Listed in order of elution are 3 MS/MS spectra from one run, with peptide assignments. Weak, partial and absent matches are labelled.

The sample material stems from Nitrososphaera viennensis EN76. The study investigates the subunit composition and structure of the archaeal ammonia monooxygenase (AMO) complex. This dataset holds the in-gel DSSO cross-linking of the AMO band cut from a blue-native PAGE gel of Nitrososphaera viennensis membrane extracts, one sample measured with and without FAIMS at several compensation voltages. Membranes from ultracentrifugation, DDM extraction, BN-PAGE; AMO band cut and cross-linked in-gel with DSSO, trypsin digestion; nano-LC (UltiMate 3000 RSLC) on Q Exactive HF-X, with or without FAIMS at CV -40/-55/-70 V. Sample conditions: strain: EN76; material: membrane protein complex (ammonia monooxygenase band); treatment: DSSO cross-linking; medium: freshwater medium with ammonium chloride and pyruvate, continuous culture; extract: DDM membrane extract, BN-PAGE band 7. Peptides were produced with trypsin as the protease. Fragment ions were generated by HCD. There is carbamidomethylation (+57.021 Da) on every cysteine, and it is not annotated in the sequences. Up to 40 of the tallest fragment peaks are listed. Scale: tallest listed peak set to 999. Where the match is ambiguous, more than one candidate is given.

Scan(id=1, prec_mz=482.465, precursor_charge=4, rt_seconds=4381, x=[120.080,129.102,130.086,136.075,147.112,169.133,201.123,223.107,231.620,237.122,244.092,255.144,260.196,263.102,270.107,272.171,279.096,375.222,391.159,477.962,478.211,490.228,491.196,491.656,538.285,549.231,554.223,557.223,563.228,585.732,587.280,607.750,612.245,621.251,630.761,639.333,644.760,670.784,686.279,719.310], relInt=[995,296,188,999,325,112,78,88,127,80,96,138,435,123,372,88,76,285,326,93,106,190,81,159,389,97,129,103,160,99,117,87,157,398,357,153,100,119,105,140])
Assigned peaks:
120.080  Imm-F
129.102  y1-H2O
130.086  y1-NH3
136.075  Imm-Y
147.112  y1
244.092  DQ internal
260.196  y2
263.102  b2
279.096  YD internal
375.222  y3
391.159  b3
477.962  precursor-H2O++++
478.211  precursor-NH3++++
490.228  b4
538.285  y4
585.732  y10++
587.280  b5
612.245  y11-H2O++
621.251  y11++
639.333  y5
670.784  y12++
719.310  y13++
Leading candidate: FDQVPVAADGSYTYDLK plus a calcium ion in place of two protons (+37.947 Da), site not determined
How sure: fairly confident
Protein match: PEFG-CTERM sorting domain-containing protein (NVIE_013530, A0A060HPV9)
Residues: 77-93

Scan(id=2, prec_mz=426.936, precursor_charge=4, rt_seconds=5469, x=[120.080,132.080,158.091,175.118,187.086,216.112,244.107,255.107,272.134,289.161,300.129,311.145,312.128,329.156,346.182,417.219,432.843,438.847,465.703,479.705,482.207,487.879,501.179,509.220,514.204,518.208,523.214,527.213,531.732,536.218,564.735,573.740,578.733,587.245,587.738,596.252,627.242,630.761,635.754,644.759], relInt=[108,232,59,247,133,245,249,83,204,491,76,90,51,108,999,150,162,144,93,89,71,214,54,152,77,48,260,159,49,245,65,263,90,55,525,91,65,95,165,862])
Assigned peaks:
120.080  Imm-F
158.091  y1-NH3
175.118  y1
216.112  a2
244.107  b2
272.134  y2-NH3
289.161  y2
329.156  y3-NH3
346.182  y3
417.219  y4
501.179  y9++
Leading candidate: GWLSLFSESENAGNR + a calcium ion in place of two protons (+37.947 Da) (site open)
How sure: tentative

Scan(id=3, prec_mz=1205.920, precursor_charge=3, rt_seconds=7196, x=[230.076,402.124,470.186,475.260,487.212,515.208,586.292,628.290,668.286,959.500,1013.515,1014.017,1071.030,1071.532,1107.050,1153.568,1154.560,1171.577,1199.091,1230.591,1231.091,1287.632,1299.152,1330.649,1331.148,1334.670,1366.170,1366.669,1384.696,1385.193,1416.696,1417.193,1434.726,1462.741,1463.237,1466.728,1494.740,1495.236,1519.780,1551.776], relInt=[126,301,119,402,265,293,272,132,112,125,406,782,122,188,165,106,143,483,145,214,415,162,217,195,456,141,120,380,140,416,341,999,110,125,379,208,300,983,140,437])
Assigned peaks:
230.076  b2
402.124  b4
475.260  y4
487.212  a5
515.208  b5
586.292  y10++
628.290  b6
668.286  b7-NH3
959.500  y8
1013.515  y18++
1014.017  y18++ M+1
1071.030  y19++
1071.532  y19++ M+1
1153.568  y10-H2O
1154.560  y10-NH3
1171.577  y10
1230.591  y22++
1231.091  y22++ M+1
1330.649  y24++
1331.148  y24++ M+1
1366.170  y25++
1366.669  y25++ M+1
1384.696  y26-CH4SO++
1385.193  y26-CH4SO++ M+1
1416.696  y26++
1417.193  y26++ M+1
1462.741  y28-CH4SO++
1463.237  y28-CH4SO++ M+1
1494.740  y28++
1495.236  y28++ M+1
Leading candidate: NDDGLLGVTASITM[Oxidation]AN[Deamidated]GIQLQVTDPDRNVDTAQR
How sure: fairly confident
Matched intensity: 84%
Bond coverage: 13 of 33
Protein match: Uncharacterized protein (NVIE_016740, A0A060HS03)
Residues: 328-361